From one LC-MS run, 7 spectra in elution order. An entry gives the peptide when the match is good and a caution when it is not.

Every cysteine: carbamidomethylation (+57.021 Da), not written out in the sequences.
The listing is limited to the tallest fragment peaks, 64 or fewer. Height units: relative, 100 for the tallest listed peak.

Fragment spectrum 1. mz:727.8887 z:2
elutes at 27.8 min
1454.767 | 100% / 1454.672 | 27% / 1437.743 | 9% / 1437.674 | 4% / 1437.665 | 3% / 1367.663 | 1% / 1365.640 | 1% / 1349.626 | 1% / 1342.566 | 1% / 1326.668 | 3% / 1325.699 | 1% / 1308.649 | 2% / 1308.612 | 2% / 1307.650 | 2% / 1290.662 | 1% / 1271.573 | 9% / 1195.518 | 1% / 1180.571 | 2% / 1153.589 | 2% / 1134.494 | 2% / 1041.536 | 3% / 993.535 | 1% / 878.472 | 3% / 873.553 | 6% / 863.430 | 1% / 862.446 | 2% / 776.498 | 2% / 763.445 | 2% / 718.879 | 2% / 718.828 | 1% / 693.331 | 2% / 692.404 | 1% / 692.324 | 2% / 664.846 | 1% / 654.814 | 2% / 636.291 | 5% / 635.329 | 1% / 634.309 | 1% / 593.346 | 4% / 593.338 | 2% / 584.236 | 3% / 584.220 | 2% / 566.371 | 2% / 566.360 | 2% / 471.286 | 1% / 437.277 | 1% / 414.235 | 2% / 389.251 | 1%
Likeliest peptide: KGDIYDAVGFNKK
How sure: 90%
Competing matches: n/a
Theoretical neutral mass: 1453.7565 Da | Explained intensity: 54% | Bonds covered: 10 of 12
Peak assignments:
1454.767 | 100% "precursor" / 1454.672 | 27% "none" / 1437.743 | 9% "none" / 1437.674 | 4% "none" / 1437.665 | 3% "none" / 1367.663 | 1% "none" / 1365.640 | 1% "none" / 1349.626 | 1% "none" / 1342.566 | 1% "none" / 1326.668 | 3% "y12" / 1325.699 | 1% "none" / 1308.649 | 2% "b12" / 1308.612 | 2% "none" / 1307.650 | 2% "none" / 1290.662 | 1% "b12-H2O" / 1271.573 | 9% "none" / 1195.518 | 1% "none" / 1180.571 | 2% "b11" / 1153.589 | 2% "none" / 1134.494 | 2% "none" / 1041.536 | 3% "y9" / 993.535 | 1% "none" / 878.472 | 3% "y8" / 873.553 | 6% "none" / 863.430 | 1% "none" / 862.446 | 2% "none" / 776.498 | 2% "none" / 763.445 | 2% "y7" / 718.879 | 2% "precursor-H2O++" / 718.828 | 1% "none" / 693.331 | 2% "none" / 692.404 | 1% "y6" / 692.324 | 2% "b6" / 664.846 | 1% "none" / 654.814 | 2% "none" / 636.291 | 5% "none" / 635.329 | 1% "y11++" / 634.309 | 1% "none" / 593.346 | 4% "none" / 593.338 | 2% "y5" / 584.236 | 3% "none" / 584.220 | 2% "none" / 566.371 | 2% "none" / 566.360 | 2% "none" / 471.286 | 1% "none" / 437.277 | 1% "none" / 414.235 | 2% "b4" / 389.251 | 1% "y3"

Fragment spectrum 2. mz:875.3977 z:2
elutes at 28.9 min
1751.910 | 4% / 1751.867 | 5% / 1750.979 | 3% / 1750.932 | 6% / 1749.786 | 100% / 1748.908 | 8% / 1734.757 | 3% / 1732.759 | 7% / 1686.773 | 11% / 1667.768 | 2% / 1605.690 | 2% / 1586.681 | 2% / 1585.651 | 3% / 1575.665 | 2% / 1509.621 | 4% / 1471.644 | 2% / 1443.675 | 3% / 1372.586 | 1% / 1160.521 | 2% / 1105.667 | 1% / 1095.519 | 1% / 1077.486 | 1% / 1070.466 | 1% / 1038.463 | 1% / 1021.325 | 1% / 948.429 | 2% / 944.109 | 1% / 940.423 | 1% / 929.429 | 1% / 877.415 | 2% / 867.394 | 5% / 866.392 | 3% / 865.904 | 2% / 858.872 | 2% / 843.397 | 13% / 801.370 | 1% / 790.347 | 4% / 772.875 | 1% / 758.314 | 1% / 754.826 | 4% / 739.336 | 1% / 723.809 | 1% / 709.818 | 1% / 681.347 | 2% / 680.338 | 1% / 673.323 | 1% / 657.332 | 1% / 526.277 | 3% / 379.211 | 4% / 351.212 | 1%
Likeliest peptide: GLAHFM[Oxidation]EHMNFNGTK
How sure: 90%
Competing matches: n/a
Theoretical neutral mass: 1748.7763 Da | Explained intensity: 61% | Bonds covered: 7 of 14
Peak assignments:
1751.910 | 4% "none" / 1751.867 | 5% "none" / 1750.979 | 3% "none" / 1750.932 | 6% "none" / 1749.786 | 100% "precursor" / 1748.908 | 8% "none" / 1734.757 | 3% "none" / 1732.759 | 7% "none" / 1686.773 | 11% "none" / 1667.768 | 2% "none" / 1605.690 | 2% "none" / 1586.681 | 2% "b14-NH3" / 1585.651 | 3% "b14-H2O" / 1575.665 | 2% "none" / 1509.621 | 4% "none" / 1471.644 | 2% "none" / 1443.675 | 3% "none" / 1372.586 | 1% "none" / 1160.521 | 2% "y10-CH4SO" / 1105.667 | 1% "none" / 1095.519 | 1% "none" / 1077.486 | 1% "y9" / 1070.466 | 1% "b9" / 1038.463 | 1% "none" / 1021.325 | 1% "none" / 948.429 | 2% "y8" / 944.109 | 1% "none" / 940.423 | 1% "none" / 929.429 | 1% "none" / 877.415 | 2% "none" / 867.394 | 5% "none" / 866.392 | 3% "precursor-H2O++" / 865.904 | 2% "none" / 858.872 | 2% "none" / 843.397 | 13% "precursor-CH4SO++" / 801.370 | 1% "none" / 790.347 | 4% "y13++" / 772.875 | 1% "none" / 758.314 | 1% "none" / 754.826 | 4% "y12++" / 739.336 | 1% "none" / 723.809 | 1% "none" / 709.818 | 1% "none" / 681.347 | 2% "none" / 680.338 | 1% "y6" / 673.323 | 1% "b6" / 657.332 | 1% "none" / 526.277 | 3% "b5" / 379.211 | 4% "b4" / 351.212 | 1% "none"

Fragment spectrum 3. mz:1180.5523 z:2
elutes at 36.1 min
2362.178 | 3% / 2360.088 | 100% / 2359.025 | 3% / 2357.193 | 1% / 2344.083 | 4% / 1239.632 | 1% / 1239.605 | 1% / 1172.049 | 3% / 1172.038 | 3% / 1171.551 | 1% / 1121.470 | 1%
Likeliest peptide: EYKENQDVDPNMFVFDKNK
How sure: 60%
Competing matches: none of these, 40%
Peak assignments:
2362.178 | 3% "none" / 2360.088 | 100% "precursor" / 2359.025 | 3% "none" / 2357.193 | 1% "none" / 2344.083 | 4% "none" / 1239.632 | 1% "y10" / 1239.605 | 1% "none" / 1172.049 | 3% "precursor-H2O++ iso1" / 1172.038 | 3% "precursor-NH3++" / 1171.551 | 1% "precursor-H2O++" / 1121.470 | 1% "b9"

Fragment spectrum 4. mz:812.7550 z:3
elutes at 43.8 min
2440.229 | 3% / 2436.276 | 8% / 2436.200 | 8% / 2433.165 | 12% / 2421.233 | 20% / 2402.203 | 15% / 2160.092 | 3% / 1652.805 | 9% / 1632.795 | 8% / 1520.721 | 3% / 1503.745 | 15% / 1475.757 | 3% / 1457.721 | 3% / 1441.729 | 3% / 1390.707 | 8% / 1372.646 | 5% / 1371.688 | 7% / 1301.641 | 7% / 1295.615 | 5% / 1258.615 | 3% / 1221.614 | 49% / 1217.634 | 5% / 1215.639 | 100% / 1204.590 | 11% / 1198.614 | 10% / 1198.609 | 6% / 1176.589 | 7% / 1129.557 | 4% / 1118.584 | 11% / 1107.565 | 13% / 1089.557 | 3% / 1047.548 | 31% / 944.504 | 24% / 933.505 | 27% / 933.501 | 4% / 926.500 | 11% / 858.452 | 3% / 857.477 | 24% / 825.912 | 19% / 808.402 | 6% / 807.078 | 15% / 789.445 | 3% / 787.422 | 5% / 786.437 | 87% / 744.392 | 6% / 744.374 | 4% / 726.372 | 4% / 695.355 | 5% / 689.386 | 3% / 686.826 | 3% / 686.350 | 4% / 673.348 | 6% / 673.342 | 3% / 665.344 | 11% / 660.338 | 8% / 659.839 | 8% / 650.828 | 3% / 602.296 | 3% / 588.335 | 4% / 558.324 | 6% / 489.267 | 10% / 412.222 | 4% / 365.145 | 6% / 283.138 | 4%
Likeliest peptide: KSQTIDALSYNPANFPTVNVEK
How sure: 99%
Competing matches: n/a
Theoretical neutral mass: 2435.2333 Da | Explained intensity: 77% | Bonds covered: 14 of 21
Peak assignments:
2440.229 | 3% "none" / 2436.276 | 8% "none" / 2436.200 | 8% "none" / 2433.165 | 12% "none" / 2421.233 | 20% "none" / 2402.203 | 15% "none" / 2160.092 | 3% "none" / 1652.805 | 9% "none" / 1632.795 | 8% "b15-H2O" / 1520.721 | 3% "none" / 1503.745 | 15% "b14" / 1475.757 | 3% "a14" / 1457.721 | 3% "none" / 1441.729 | 3% "none" / 1390.707 | 8% "none" / 1372.646 | 5% "none" / 1371.688 | 7% "b13-H2O" / 1301.641 | 7% "b12-NH3" / 1295.615 | 5% "none" / 1258.615 | 3% "none" / 1221.614 | 49% "b11" / 1217.634 | 5% "none" / 1215.639 | 100% "y11" / 1204.590 | 11% "b11-NH3" / 1198.614 | 10% "none" / 1198.609 | 6% "y11-NH3" / 1176.589 | 7% "none" / 1129.557 | 4% "none" / 1118.584 | 11% "y10" / 1107.565 | 13% "b10" / 1089.557 | 3% "b10-H2O" / 1047.548 | 31% "y9" / 944.504 | 24% "b9" / 933.505 | 27% "y8" / 933.501 | 4% "none" / 926.500 | 11% "b9-H2O" / 858.452 | 3% "none" / 857.477 | 24% "b8" / 825.912 | 19% "b15++" / 808.402 | 6% "none" / 807.078 | 15% "precursor-NH3+++" / 789.445 | 3% "none" / 787.422 | 5% "none" / 786.437 | 87% "y7" / 744.392 | 6% "b7" / 744.374 | 4% "none" / 726.372 | 4% "b7-H2O" / 695.355 | 5% "b13++" / 689.386 | 3% "y6" / 686.826 | 3% "none" / 686.350 | 4% "b13-H2O++" / 673.348 | 6% "b6" / 673.342 | 3% "none" / 665.344 | 11% "y12++" / 660.338 | 8% "b12++ iso1" / 659.839 | 8% "b12++" / 650.828 | 3% "b12-H2O++" / 602.296 | 3% "none" / 588.335 | 4% "y5" / 558.324 | 6% "b5" / 489.267 | 10% "y4" / 412.222 | 4% "int(PTVN)" / 365.145 | 6% "int(SYN)" / 283.138 | 4% "int(NPA)"

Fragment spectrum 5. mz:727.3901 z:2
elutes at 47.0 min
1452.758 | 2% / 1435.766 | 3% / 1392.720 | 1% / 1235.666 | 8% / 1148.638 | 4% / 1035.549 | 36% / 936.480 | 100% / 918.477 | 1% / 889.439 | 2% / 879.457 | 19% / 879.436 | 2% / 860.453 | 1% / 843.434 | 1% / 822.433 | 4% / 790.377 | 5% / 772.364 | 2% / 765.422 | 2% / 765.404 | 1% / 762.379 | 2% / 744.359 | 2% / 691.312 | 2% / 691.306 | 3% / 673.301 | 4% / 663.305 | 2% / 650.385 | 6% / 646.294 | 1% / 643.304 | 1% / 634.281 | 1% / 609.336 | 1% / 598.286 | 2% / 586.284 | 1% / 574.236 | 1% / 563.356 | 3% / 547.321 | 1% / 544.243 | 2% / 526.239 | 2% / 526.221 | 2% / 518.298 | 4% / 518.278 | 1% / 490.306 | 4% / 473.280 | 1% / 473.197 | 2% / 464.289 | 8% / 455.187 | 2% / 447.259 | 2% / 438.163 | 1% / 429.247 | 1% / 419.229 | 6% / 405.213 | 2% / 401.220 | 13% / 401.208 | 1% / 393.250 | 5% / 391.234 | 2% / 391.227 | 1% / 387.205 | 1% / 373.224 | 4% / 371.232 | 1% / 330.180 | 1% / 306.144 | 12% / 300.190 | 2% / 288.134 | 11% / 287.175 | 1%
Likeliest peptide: AFSLVGGGDSVAFVK
How sure: 99%
Competing matches: n/a
Theoretical neutral mass: 1452.7613 Da | Explained intensity: 79% | Bonds covered: 11 of 14
Peak assignments:
1452.758 | 2% "none" / 1435.766 | 3% "none" / 1392.720 | 1% "none" / 1235.666 | 8% "y13" / 1148.638 | 4% "y12" / 1035.549 | 36% "y11" / 936.480 | 100% "y10" / 918.477 | 1% "y10-H2O" / 889.439 | 2% "none" / 879.457 | 19% "y9" / 879.436 | 2% "none" / 860.453 | 1% "none" / 843.434 | 1% "none" / 822.433 | 4% "y8" / 790.377 | 5% "none" / 772.364 | 2% "none" / 765.422 | 2% "y7" / 765.404 | 1% "none" / 762.379 | 2% "none" / 744.359 | 2% "none" / 691.312 | 2% "none" / 691.306 | 3% "none" / 673.301 | 4% "none" / 663.305 | 2% "none" / 650.385 | 6% "y6" / 646.294 | 1% "none" / 643.304 | 1% "none" / 634.281 | 1% "none" / 609.336 | 1% "y13-H2O++" / 598.286 | 2% "none" / 586.284 | 1% "none" / 574.236 | 1% "none" / 563.356 | 3% "y5" / 547.321 | 1% "none" / 544.243 | 2% "none" / 526.239 | 2% "none" / 526.221 | 2% "none" / 518.298 | 4% "b5" / 518.278 | 1% "y11++" / 490.306 | 4% "a5" / 473.280 | 1% "none" / 473.197 | 2% "none" / 464.289 | 8% "y4" / 455.187 | 2% "none" / 447.259 | 2% "y4-NH3" / 438.163 | 1% "none" / 429.247 | 1% "none" / 419.229 | 6% "b4" / 405.213 | 2% "int(SVAF)" / 401.220 | 13% "b4-H2O" / 401.208 | 1% "none" / 393.250 | 5% "y3" / 391.234 | 2% "a4" / 391.227 | 1% "none" / 387.205 | 1% "none" / 373.224 | 4% "none" / 371.232 | 1% "none" / 330.180 | 1% "none" / 306.144 | 12% "b3" / 300.190 | 2% "int(SLV)" / 288.134 | 11% "b3-H2O" / 287.175 | 1% "none"

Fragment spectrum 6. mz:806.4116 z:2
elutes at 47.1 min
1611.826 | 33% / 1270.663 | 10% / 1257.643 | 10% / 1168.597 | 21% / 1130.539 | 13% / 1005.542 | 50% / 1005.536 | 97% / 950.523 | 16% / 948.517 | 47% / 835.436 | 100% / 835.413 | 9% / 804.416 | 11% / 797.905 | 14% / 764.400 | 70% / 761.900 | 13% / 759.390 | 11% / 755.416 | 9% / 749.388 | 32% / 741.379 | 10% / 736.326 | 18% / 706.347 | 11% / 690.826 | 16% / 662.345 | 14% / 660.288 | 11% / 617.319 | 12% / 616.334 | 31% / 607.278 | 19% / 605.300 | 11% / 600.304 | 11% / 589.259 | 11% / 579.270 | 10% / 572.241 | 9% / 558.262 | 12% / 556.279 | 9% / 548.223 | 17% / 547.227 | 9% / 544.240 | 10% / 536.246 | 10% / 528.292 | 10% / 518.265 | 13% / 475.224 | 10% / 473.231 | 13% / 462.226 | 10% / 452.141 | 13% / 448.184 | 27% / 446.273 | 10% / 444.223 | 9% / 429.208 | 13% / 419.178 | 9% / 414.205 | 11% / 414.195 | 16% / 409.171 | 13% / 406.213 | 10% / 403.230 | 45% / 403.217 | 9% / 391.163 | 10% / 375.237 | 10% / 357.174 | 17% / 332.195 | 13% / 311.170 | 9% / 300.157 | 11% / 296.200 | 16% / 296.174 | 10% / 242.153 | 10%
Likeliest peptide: GLADSYGLAFVDANAK
How sure: 99%
Competing matches: n/a
Theoretical neutral mass: 1610.7940 Da | Explained intensity: 44% | Bonds covered: 11 of 15
Peak assignments:
1611.826 | 33% "none" / 1270.663 | 10% "none" / 1257.643 | 10% "none" / 1168.597 | 21% "y11" / 1130.539 | 13% "none" / 1005.542 | 50% "none" / 1005.536 | 97% "y10" / 950.523 | 16% "none" / 948.517 | 47% "y9" / 835.436 | 100% "y8" / 835.413 | 9% "none" / 804.416 | 11% "none" / 797.905 | 14% "precursor-NH3++" / 764.400 | 70% "y7" / 761.900 | 13% "none" / 759.390 | 11% "none" / 755.416 | 9% "none" / 749.388 | 32% "none" / 741.379 | 10% "none" / 736.326 | 18% "none" / 706.347 | 11% "none" / 690.826 | 16% "none" / 662.345 | 14% "none" / 660.288 | 11% "none" / 617.319 | 12% "y6" / 616.334 | 31% "none" / 607.278 | 19% "b6" / 605.300 | 11% "none" / 600.304 | 11% "y6-NH3" / 589.259 | 11% "b6-H2O" / 579.270 | 10% "none" / 572.241 | 9% "none" / 558.262 | 12% "none" / 556.279 | 9% "none" / 548.223 | 17% "none" / 547.227 | 9% "none" / 544.240 | 10% "none" / 536.246 | 10% "none" / 528.292 | 10% "none" / 518.265 | 13% "y5" / 475.224 | 10% "none" / 473.231 | 13% "none" / 462.226 | 10% "none" / 452.141 | 13% "none" / 448.184 | 27% "none" / 446.273 | 10% "none" / 444.223 | 9% "none" / 429.208 | 13% "none" / 419.178 | 9% "none" / 414.205 | 11% "none" / 414.195 | 16% "none" / 409.171 | 13% "none" / 406.213 | 10% "none" / 403.230 | 45% "y4" / 403.217 | 9% "none" / 391.163 | 10% "none" / 375.237 | 10% "none" / 357.174 | 17% "b4" / 332.195 | 13% "y3" / 311.170 | 9% "none" / 300.157 | 11% "int(LAD)" / 296.200 | 16% "none" / 296.174 | 10% "none" / 242.153 | 10% "b3"

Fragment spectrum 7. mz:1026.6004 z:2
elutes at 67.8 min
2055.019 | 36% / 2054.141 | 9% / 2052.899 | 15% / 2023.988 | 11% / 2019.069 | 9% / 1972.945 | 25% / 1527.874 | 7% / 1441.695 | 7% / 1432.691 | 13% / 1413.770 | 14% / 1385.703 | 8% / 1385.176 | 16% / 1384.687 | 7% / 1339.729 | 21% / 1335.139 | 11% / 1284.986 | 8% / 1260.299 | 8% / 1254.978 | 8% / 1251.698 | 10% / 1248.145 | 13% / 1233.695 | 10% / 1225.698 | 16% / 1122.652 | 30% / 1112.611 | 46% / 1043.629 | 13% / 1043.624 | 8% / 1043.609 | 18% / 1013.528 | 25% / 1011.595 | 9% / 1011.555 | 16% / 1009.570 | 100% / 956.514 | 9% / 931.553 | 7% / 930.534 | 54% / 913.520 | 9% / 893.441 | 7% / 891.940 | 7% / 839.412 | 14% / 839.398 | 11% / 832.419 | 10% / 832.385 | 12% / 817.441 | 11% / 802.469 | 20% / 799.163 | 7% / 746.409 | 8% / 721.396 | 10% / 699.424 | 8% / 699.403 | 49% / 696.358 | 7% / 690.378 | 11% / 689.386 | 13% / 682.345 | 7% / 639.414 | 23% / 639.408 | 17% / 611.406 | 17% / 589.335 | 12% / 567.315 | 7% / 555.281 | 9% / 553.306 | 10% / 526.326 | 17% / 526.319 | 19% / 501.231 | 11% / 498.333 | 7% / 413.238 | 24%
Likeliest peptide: ALLDILYQIPNVPNELVK
How sure: 90%
Competing matches: n/a
Theoretical neutral mass: 2051.1667 Da | Explained intensity: 36% | Bonds covered: 7 of 17
Peak assignments:
2055.019 | 36% "none" / 2054.141 | 9% "none" / 2052.899 | 15% "none" / 2023.988 | 11% "none" / 2019.069 | 9% "none" / 1972.945 | 25% "none" / 1527.874 | 7% "none" / 1441.695 | 7% "none" / 1432.691 | 13% "none" / 1413.770 | 14% "y12" / 1385.703 | 8% "none" / 1385.176 | 16% "none" / 1384.687 | 7% "none" / 1339.729 | 21% "none" / 1335.139 | 11% "none" / 1284.986 | 8% "none" / 1260.299 | 8% "none" / 1254.978 | 8% "none" / 1251.698 | 10% "none" / 1248.145 | 13% "none" / 1233.695 | 10% "y11-NH3" / 1225.698 | 16% "none" / 1122.652 | 30% "y10" / 1112.611 | 46% "none" / 1043.629 | 13% "none" / 1043.624 | 8% "none" / 1043.609 | 18% "b9" / 1013.528 | 25% "none" / 1011.595 | 9% "none" / 1011.555 | 16% "none" / 1009.570 | 100% "y9" / 956.514 | 9% "none" / 931.553 | 7% "none" / 930.534 | 54% "b8" / 913.520 | 9% "none" / 893.441 | 7% "none" / 891.940 | 7% "none" / 839.412 | 14% "none" / 839.398 | 11% "none" / 832.419 | 10% "none" / 832.385 | 12% "none" / 817.441 | 11% "none" / 802.469 | 20% "b7" / 799.163 | 7% "none" / 746.409 | 8% "none" / 721.396 | 10% "none" / 699.424 | 8% "none" / 699.403 | 49% "y6" / 696.358 | 7% "none" / 690.378 | 11% "none" / 689.386 | 13% "none" / 682.345 | 7% "none" / 639.414 | 23% "none" / 639.408 | 17% "b6" / 611.406 | 17% "none" / 589.335 | 12% "none" / 567.315 | 7% "none" / 555.281 | 9% "none" / 553.306 | 10% "y10-NH3++" / 526.326 | 17% "b5" / 526.319 | 19% "none" / 501.231 | 11% "none" / 498.333 | 7% "none" / 413.238 | 24% "b4"
Probably co-isolated: GTVATGRIEAGVINTGDPVDIVGMGDEKLTSTITGVEMFR [z=4] - y7 839.412, b10 956.514, b12 1112.611, b14 1339.729

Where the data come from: Species of origin: Chryseobacterium nematophagum. Digested with trypsin. Instrument: timsTOF HT.